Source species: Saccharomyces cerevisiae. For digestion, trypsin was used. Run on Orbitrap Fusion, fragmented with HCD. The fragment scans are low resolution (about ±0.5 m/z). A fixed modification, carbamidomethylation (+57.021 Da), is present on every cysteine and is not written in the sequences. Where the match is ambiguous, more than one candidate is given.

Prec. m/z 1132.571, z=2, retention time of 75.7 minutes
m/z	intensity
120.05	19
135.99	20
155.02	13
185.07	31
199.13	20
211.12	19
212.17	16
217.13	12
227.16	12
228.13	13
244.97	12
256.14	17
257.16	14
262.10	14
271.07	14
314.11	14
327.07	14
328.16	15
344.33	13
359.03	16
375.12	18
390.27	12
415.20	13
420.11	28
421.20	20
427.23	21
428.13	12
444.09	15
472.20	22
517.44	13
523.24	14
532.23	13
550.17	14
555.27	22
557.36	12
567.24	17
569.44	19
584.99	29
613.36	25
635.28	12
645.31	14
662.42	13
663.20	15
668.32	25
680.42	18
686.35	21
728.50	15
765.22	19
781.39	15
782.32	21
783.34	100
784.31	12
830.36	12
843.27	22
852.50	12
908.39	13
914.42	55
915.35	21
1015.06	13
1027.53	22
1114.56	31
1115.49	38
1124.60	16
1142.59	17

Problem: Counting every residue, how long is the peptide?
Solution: It has 20 residues.

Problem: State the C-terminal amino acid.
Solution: The residue is arginine (R).

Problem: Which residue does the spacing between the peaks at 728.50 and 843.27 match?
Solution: Difference 114.77, in line with aspartate (D) (residue mass 115.03).

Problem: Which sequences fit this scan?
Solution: TGNFFLLDEISLADDSVLER[Label:13C(6)15N(4)] (confident, 99%)

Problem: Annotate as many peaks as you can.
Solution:
ion	m/z
y8	914.42
y10	1114.56
y1	185.07
b4	420.11
y5	613.36
y7	843.27
y9	1027.53
y3	427.23
y8 isotope	915.35
immonium F	120.05
b6	680.42
b3-17	256.14
b5	567.24
b6-17	663.20
y6	728.50
y2	314.11
b5-17	550.17
b8	908.39

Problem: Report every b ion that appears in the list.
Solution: b4, b5, b6 and b8.

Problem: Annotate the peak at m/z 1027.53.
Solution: m/z 1027.53, ion y9, the last 9 residues (LADDSVLER), charge 1+.